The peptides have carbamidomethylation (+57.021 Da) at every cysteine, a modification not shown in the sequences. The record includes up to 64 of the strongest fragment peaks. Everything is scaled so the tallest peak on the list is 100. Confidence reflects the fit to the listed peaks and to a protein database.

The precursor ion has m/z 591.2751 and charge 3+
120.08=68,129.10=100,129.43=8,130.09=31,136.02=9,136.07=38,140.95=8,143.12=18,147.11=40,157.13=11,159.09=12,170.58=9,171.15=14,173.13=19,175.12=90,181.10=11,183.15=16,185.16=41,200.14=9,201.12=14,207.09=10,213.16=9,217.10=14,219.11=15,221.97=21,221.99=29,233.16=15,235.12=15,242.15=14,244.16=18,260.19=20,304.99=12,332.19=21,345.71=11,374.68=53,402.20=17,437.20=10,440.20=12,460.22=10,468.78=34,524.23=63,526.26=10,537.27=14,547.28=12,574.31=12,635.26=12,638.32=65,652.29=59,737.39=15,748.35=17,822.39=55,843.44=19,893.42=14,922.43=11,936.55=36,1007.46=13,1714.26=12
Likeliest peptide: VLHHM(+15.99)GGMAGLQSMMR [confident]
Precursor error: -6.5 ppm | Explained intensity: 35% | Residues whose order the peaks leave open: V1-L2, H3-G7
Fragment assignments:
120.08=68 "n/a",129.10=100 "n/a",129.43=8 "n/a",130.09=31 "n/a",136.02=9 "n/a",136.07=38 "n/a",140.95=8 "n/a",143.12=18 "n/a",147.11=40 "n/a",157.13=11 "n/a",159.09=12 "n/a",170.58=9 "n/a",171.15=14 "n/a",173.13=19 "n/a",175.12=90 "y1",181.10=11 "n/a",183.15=16 "n/a",185.16=41 "a2",200.14=9 "n/a",201.12=14 "n/a",207.09=10 "n/a",213.16=9 "b2",217.10=14 "n/a",219.11=15 "n/a",221.97=21 "n/a",221.99=29 "n/a",233.16=15 "n/a",235.12=15 "n/a",242.15=14 "AGL internal",244.16=18 "n/a",260.19=20 "n/a",304.99=12 "n/a",332.19=21 "n/a",345.71=11 "n/a",374.68=53 "b7^2+",402.20=17 "n/a",437.20=10 "y3",440.20=12 "b8^2+",460.22=10 "LQSM internal",468.78=34 "n/a",524.23=63 "y4",526.26=10 "n/a",537.27=14 "n/a",547.28=12 "n/a",574.31=12 "n/a",635.26=12 "y5-17",638.32=65 "n/a",652.29=59 "y5",737.39=15 "n/a",748.35=17 "b7",822.39=55 "y7",843.44=19 "n/a",893.42=14 "y8",922.43=11 "n/a",936.55=36 "n/a",1007.46=13 "b10",1714.26=12 "n/a"

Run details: Taxon: Mus musculus. Proteolytic enzyme: trypsin. Instrument: Q Exactive HF (fragmentation by HCD).